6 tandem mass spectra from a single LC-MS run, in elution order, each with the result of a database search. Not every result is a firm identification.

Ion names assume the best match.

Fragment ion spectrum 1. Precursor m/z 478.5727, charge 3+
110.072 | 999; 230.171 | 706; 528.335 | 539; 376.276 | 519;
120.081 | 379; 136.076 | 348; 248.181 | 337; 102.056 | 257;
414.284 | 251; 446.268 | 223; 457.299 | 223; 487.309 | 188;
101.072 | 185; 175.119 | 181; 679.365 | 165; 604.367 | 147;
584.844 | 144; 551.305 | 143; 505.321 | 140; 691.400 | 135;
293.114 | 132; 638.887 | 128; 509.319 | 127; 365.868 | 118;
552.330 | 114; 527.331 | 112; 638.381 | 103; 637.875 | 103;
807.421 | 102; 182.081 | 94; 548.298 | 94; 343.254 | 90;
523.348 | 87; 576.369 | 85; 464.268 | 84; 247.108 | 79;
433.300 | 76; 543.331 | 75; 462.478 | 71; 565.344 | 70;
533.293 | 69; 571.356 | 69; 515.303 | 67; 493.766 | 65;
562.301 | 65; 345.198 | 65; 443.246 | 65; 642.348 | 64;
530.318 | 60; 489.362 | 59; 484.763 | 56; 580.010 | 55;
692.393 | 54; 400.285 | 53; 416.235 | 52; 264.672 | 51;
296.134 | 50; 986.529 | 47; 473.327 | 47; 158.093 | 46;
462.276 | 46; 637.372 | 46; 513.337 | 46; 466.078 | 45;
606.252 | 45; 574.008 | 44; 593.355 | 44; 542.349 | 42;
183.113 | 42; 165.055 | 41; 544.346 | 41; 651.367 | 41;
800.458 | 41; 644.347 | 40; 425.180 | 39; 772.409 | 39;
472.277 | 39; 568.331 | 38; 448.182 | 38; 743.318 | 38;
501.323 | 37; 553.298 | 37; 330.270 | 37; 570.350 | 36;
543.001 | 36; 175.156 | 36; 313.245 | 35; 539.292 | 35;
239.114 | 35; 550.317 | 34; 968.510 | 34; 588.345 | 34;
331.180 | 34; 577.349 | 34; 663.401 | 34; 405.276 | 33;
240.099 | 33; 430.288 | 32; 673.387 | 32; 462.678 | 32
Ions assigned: 102.056 is immonium E; 110.072 is immonium H; 120.081 is immonium F; 136.076 is immonium Y; 182.081 is y1; 230.171 is intact tag; 293.114 is y2-H2O; 296.134 is internal HGT; 343.254 is b1; 425.180 is internal GTHE; 443.246 is b6 2+; 448.182 is y3; 457.299 is b2; 484.763 is b7-H2O 2+; 493.766 is b7 2+; 553.298 is b8-H2O 2+; 562.301 is b8 2+; 576.369 is a3; 604.367 is b3; 606.252 is y5; 663.401 is a4; 673.387 is b4-H2O; 691.400 is b4; 743.318 is y6; 968.510 is b7-H2O; 986.529 is b7
Assignment: (tmt)-LNFSHGTHEY
Match probability: 99%

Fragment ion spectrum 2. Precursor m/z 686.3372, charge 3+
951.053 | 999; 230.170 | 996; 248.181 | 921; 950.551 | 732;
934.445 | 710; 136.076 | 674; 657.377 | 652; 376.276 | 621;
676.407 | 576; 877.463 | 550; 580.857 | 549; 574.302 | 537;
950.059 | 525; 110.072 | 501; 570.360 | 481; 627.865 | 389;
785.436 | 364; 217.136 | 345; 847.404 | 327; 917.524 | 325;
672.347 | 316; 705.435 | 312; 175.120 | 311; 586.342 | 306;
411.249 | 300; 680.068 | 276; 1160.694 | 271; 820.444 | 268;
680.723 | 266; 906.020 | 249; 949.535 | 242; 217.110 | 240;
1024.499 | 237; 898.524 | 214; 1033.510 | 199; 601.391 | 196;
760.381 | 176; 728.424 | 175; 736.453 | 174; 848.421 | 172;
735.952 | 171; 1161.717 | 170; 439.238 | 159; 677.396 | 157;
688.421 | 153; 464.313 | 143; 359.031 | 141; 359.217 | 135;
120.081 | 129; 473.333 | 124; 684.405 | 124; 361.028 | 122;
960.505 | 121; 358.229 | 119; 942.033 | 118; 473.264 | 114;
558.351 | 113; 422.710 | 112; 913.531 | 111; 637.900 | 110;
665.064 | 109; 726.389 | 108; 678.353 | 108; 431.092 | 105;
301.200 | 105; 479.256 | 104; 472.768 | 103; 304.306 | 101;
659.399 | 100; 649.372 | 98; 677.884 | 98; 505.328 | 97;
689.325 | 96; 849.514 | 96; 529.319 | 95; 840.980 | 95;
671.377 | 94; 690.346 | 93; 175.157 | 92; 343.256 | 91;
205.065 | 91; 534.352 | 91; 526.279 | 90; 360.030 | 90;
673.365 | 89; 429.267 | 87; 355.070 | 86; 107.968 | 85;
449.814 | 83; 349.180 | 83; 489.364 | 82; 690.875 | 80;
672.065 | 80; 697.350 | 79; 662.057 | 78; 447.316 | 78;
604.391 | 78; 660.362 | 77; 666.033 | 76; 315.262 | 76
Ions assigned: 110.072 is immonium H; 136.076 is immonium Y; 175.120 is y1; 230.170 is intact tag; 315.262 is a1; 343.256 is b1; 411.249 is y3; 526.279 is y4; 529.319 is b3; 558.351 is a4; 586.342 is b4; 657.377 is b5; 760.381 is y6; 820.444 is b6; 847.404 is y7; 877.463 is b7; 934.445 is y8; 960.505 is b8-CH4SO; 1024.499 is b8; 1033.510 is y9
Assignment: (tmt)-IGEGAYGM(ox)VSSAYDHVR
Match probability: 99%

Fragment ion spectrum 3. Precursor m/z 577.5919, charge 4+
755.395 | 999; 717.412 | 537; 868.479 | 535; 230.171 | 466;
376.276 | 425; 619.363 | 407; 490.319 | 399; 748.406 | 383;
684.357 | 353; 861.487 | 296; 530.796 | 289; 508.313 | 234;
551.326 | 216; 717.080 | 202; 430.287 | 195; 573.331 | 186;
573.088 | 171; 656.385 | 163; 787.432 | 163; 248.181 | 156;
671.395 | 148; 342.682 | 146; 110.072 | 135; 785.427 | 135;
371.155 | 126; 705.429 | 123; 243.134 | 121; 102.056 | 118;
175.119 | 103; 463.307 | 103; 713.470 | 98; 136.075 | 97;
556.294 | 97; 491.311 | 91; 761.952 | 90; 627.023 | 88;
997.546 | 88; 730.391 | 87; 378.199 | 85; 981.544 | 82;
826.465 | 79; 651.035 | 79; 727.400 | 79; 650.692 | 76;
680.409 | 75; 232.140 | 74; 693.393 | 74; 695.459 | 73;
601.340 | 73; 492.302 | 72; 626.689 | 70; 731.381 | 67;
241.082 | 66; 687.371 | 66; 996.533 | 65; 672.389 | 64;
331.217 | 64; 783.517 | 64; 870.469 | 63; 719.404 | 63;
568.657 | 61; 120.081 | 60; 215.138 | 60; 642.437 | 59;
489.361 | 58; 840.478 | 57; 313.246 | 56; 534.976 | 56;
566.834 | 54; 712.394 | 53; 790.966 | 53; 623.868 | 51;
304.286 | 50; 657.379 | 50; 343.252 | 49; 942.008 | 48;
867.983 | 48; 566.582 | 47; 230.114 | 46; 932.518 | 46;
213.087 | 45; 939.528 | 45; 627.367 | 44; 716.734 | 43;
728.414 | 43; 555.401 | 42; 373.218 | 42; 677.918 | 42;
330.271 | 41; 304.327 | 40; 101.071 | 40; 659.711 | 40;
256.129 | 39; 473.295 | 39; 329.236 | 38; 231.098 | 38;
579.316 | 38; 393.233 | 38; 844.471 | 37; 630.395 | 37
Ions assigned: 102.056 is immonium E; 230.171 is intact tag; 331.217 is b1; 376.276 is y1; 430.287 is b2; 463.307 is y2; 508.313 is y9 3+; 551.326 is y10 3+; 573.088 is parent-H2O 4+; 573.331 is parent-NH3 4+; 626.689 is y12 3+; 627.023 is y12 3+ iso1; 656.385 is b4; 659.711 is y13 3+; 677.918 is b8 2+; 705.429 is y8 2+; 761.952 is y9 2+; 785.427 is b5; 790.966 is b10 2+; 939.528 is y12 2+
Assignment: (tmt)-TVPEELVK(tmt)PEELSK(tmt), carrying a sodium ion in place of a proton (+21.982 Da) at an undetermined site
Match probability: 90%

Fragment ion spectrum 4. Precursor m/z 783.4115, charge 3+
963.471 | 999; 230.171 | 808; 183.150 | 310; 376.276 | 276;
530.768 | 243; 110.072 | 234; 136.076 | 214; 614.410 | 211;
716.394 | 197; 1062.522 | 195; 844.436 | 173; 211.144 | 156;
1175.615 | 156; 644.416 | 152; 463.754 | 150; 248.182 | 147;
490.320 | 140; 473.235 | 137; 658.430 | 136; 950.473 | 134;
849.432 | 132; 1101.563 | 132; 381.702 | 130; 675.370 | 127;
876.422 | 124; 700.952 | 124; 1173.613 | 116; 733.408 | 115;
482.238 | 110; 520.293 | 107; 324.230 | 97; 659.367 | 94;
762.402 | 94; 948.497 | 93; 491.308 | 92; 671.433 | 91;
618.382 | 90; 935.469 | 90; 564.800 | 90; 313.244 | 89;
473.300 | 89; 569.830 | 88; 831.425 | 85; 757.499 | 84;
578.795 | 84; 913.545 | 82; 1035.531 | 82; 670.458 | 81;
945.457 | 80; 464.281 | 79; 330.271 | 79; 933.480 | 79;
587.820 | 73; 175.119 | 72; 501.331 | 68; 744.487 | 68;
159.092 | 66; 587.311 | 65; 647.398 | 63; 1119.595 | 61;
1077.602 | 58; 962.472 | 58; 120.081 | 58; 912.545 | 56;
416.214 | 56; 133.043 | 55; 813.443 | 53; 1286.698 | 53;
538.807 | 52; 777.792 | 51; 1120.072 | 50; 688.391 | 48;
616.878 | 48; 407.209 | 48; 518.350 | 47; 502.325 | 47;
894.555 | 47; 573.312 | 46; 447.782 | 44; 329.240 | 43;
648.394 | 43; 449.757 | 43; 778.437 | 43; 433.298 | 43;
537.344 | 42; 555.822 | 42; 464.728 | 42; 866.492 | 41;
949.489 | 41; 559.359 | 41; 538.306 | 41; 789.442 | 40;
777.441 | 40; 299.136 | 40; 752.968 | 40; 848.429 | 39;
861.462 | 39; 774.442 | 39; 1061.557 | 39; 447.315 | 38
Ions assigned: 120.081 is immonium F; 133.043 is immonium C(cam); 159.092 is immonium W; 230.171 is intact tag; 299.136 is internal SPN; 324.230 is internal PII; 376.276 is y1; 473.235 is y6-H2O 2+; 473.300 is y2; 482.238 is y6 2+; 659.367 is y3; 675.370 is b4; 716.394 is y4; 762.402 is b5; 831.425 is b6-H2O; 849.432 is b6; 876.422 is y5; 945.457 is b7-H2O; 963.471 is b7; 1062.522 is y7; 1173.613 is b9; 1175.615 is y8; 1286.698 is b10
Assignment: (tmt)-FSPNSSNPIIVSC(cam)GWD(-h2o)K(tmt)
Match probability: 85%

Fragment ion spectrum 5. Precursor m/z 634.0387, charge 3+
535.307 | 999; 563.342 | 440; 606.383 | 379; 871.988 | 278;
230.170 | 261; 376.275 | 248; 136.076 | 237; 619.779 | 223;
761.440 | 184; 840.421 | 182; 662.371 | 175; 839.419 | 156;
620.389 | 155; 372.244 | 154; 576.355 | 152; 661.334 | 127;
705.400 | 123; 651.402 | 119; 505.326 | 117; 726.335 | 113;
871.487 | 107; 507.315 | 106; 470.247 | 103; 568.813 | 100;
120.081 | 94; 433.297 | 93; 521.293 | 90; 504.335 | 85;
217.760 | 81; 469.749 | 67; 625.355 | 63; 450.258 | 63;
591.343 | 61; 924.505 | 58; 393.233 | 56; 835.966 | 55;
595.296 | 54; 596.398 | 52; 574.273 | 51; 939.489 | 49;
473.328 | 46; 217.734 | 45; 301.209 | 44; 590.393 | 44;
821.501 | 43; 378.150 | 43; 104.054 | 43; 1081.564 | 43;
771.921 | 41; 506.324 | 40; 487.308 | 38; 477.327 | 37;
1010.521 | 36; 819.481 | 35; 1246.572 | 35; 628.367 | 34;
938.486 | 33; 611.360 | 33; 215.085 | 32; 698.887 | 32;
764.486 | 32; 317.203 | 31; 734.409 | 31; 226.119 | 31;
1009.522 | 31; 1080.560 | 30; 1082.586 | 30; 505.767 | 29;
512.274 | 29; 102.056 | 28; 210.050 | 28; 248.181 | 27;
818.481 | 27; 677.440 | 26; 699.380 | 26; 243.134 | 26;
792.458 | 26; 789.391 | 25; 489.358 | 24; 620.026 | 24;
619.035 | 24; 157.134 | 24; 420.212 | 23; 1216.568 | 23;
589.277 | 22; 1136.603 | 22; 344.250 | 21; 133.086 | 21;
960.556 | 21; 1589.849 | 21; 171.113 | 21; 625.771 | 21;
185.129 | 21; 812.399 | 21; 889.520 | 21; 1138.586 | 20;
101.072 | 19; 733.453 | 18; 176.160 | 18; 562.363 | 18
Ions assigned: nothing assigned
Assignment: unassigned

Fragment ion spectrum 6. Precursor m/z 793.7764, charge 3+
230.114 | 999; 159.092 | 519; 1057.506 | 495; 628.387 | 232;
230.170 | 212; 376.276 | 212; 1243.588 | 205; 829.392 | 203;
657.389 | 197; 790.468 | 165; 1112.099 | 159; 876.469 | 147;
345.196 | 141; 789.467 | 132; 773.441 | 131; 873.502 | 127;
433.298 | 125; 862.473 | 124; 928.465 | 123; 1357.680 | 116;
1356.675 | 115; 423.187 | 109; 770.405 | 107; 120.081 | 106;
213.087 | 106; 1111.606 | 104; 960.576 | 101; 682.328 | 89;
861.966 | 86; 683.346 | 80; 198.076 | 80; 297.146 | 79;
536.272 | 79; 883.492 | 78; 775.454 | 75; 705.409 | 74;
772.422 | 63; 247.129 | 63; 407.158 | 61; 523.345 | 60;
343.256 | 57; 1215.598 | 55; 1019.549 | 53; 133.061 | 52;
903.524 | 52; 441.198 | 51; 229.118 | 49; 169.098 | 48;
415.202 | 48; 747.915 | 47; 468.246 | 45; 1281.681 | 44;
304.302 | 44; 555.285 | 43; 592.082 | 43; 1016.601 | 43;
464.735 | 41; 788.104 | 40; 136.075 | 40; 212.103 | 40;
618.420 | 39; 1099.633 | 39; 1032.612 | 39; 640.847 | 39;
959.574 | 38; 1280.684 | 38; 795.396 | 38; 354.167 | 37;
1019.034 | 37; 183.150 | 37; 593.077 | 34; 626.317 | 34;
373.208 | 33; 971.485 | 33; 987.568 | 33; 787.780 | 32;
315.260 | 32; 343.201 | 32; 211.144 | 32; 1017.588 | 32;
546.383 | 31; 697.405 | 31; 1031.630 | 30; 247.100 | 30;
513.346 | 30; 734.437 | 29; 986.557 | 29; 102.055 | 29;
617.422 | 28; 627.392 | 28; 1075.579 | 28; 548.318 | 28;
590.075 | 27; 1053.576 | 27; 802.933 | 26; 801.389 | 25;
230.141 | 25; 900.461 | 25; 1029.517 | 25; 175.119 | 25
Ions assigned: 120.081 is immonium F; 136.075 is immonium Y; 230.170 is intact tag; 315.260 is a1; 343.256 is b1; 376.276 is y1; 628.387 is b4; 640.847 is y9 2+; 657.389 is y4; 775.454 is b5; 787.780 is parent-H2O 3+; 788.104 is parent-NH3 3+; 802.933 is y12 2+; 876.469 is y13 2+; 986.557 is b7; 987.568 is b7 iso1; 1019.034 is y16 2+; 1099.633 is b8; 1280.684 is y9; 1281.681 is y9 iso1
Assignment: (tmt)-LGLDFPNLPYLIDGSHK(tmt) plus a sodium ion in place of a proton (+21.982 Da), site not determined
Match probability: 40%

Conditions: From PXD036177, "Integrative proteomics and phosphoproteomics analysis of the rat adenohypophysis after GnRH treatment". Organism of origin: Rattus norvegicus. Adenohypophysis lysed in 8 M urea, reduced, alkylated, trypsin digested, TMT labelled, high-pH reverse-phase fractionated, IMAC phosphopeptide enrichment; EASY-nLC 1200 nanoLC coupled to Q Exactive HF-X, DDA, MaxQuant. Conditions of this sample: material: adenohypophysis; multiplexed conditions: negative control and GnRH (gonadorelin) treated. The digestion used trypsin. Fragmentation was done with HCD.